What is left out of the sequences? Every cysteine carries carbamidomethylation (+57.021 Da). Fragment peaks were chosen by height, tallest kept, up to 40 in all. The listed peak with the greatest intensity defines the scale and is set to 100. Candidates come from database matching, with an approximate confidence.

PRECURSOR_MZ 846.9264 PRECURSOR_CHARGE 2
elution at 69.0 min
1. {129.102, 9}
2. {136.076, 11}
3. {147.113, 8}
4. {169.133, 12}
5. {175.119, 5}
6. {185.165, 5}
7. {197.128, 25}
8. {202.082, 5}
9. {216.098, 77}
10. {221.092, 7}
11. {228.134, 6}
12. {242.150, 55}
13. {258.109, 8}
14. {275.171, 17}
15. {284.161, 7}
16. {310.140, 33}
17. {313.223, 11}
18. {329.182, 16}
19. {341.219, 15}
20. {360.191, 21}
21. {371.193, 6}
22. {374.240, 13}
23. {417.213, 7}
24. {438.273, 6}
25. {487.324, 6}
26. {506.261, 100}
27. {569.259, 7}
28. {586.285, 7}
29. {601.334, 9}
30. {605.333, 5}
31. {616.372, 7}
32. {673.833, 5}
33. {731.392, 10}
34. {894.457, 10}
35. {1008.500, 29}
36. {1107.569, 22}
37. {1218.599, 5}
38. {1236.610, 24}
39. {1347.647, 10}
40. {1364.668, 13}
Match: TNIQEVNYDEIVGAK, probability 99%
Chemical formula: C73H117N19O27
Error: +1.0 ppm
Bond coverage: 12 of 14
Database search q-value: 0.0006
Protein match: AP complex subunit beta (GL50803_0021423, A8B9U8)
Measured neutral mass: 1691.838 Da
Cleavage: one end was not made by the enzyme
Fragment ions: 129.102 = y1-H2O, 136.076 = Y immonium, 147.113 = y1, 216.098 = b2, 228.134 = internal NI, 242.150 = internal IQ, 258.109 = internal QE, 275.171 = y3, 329.182 = b3, 341.219 = internal IVGA, 371.193 = internal IQE, 374.240 = y4, 487.324 = y5, 569.259 = b5-NH3, 586.285 = b5, 616.372 = y6, 673.833 = y12-H2O^2, 731.392 = y7, 894.457 = y8, 1008.500 = y9, 1107.569 = y10, 1218.599 = y11-H2O, 1236.610 = y11, 1347.647 = y12-NH3, 1364.668 = y12

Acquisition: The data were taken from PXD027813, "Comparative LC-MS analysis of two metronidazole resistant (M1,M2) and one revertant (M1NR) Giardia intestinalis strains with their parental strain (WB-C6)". Source species: Giardia lamblia ATCC 50803. Cleaved with trypsin. The measurements used Q Exactive Plus as the mass spectrometer and HCD for fragmentation.